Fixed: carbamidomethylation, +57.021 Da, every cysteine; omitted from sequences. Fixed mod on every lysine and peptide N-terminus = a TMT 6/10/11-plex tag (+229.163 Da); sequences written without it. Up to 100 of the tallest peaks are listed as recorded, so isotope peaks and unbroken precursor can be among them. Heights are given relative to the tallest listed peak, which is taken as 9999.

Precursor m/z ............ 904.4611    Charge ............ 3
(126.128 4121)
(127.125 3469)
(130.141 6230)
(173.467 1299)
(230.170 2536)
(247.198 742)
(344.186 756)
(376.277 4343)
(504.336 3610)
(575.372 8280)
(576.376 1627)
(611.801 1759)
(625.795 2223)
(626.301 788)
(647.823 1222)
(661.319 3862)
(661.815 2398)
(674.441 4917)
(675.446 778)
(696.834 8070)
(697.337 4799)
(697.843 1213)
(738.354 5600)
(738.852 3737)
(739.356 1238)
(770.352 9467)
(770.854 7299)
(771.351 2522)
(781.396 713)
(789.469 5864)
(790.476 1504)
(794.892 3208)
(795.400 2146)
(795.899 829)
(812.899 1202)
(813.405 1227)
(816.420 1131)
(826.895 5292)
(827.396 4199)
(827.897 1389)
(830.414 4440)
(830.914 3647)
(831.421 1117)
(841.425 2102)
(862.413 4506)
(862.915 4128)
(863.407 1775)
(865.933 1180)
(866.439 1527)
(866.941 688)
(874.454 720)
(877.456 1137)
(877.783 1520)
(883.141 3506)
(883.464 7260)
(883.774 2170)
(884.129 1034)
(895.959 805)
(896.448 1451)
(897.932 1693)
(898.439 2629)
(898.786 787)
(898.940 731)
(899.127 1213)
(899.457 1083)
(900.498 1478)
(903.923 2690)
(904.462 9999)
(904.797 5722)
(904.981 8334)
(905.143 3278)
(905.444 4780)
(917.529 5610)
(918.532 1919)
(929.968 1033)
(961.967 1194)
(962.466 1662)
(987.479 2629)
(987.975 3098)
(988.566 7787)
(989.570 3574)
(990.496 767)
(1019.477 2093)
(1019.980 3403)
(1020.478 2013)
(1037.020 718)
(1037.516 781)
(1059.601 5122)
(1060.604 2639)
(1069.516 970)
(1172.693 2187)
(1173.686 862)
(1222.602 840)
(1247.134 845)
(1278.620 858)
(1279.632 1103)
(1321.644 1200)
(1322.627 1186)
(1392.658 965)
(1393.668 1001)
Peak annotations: y1 at 376.277; y2 at 504.336; y3 at 575.372; y4 at 674.441; y5 at 789.469; y6 at 917.529; y7 at 988.566; y8 at 1059.601; y9 at 1172.693; b4++ at 344.186; b9++ at 625.795; b10++ at 661.319; b11 at 1392.658; b11++ at 696.834; b12++ at 770.352; b13++ at 826.895; b14++ at 862.413; b15++ at 897.932; b16++ at 961.967; b17++ at 1019.477; y6-NH3 at 900.498; b8-H2O at 1069.516; p-NH3+++ at 898.786; p+++ at 904.462; cleaved tag at 230.170; tag reporter at 126.128; tag reporter at 127.125; tag reporter at 130.141; y3 isotope at 576.376; b9++ isotope at 626.301; b10++ isotope at 661.815; y4 isotope at 675.446; b11++ isotope at 697.337; b11++ 2nd isotope at 697.843; b12++ isotope at 770.854; b12++ 2nd isotope at 771.351; y5 isotope at 790.476; b13++ isotope at 827.396; b13++ 2nd isotope at 827.897; b14++ isotope at 862.915; b15++ isotope at 898.439; b15++ 2nd isotope at 898.940; p-NH3+++ isotope at 899.127; p-NH3+++ 2nd isotope at 899.457; p+++ isotope at 904.797; y6 isotope at 918.532; b16++ isotope at 962.466; y7 isotope at 989.570; b17++ isotope at 1019.980; b17++ 2nd isotope at 1020.478; y8 isotope at 1060.604; b11 isotope at 1393.668
Rank 1: ADRDESSPYAAM[+15.9949]LAAQDVAQK (99%)
Modifications: oxidation on M12; Chemical formula: C109[13C]8H189N29[15N]2O40S; Precursor error: -0.9 ppm; Matched intensity: 65%; Bond coverage: 13 of 20; Species: Chlamydomonas reinhardtii; Observed mass: 2710.361 Da

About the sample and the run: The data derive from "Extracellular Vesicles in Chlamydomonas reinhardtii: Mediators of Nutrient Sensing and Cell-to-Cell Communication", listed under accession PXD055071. Sample organism: Chlamydomonas reinhardtii. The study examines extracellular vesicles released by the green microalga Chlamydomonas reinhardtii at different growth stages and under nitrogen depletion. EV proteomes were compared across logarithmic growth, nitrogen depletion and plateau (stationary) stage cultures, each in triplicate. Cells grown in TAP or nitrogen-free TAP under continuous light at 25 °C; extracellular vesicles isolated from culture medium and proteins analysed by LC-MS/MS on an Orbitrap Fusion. Sample details: material: extracellular vesicles from culture medium. Protease: trypsin. Measured on Orbitrap Fusion (HCD).